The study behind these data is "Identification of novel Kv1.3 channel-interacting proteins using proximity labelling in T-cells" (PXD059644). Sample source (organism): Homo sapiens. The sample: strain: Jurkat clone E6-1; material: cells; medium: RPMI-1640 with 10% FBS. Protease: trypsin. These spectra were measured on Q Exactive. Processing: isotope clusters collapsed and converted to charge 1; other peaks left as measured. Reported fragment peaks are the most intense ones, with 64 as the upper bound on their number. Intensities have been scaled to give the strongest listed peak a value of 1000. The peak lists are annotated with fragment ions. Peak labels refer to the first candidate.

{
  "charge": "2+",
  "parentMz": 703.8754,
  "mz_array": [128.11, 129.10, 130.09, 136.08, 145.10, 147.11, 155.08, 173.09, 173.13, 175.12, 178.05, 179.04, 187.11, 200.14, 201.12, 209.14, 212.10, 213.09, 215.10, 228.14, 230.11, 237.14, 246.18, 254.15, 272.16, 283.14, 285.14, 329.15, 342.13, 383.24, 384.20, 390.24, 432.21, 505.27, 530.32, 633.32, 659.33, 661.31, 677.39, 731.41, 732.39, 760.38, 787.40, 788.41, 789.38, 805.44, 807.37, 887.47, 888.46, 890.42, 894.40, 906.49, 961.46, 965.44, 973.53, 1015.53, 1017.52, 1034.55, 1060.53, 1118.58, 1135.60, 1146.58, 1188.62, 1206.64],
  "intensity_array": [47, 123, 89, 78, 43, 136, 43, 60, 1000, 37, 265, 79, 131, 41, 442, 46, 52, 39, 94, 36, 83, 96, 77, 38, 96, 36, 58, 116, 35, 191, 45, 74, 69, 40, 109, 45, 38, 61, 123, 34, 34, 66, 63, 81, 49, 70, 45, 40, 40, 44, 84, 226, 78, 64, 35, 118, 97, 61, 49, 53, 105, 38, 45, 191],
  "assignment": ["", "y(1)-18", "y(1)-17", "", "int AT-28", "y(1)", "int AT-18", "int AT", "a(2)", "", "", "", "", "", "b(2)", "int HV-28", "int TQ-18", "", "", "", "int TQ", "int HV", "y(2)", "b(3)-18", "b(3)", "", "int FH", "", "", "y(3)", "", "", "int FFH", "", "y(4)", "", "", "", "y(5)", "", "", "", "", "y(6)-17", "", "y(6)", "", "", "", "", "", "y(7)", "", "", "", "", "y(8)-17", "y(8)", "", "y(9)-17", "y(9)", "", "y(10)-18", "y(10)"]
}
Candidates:
1) TVATQTQFFHVK (confidence 0.99)
Formula: C65H99N17O18; Mass error: +0.6 ppm; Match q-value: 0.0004; Specificity: one end was not made by the enzyme; Order not shown by the fragments: T1-V2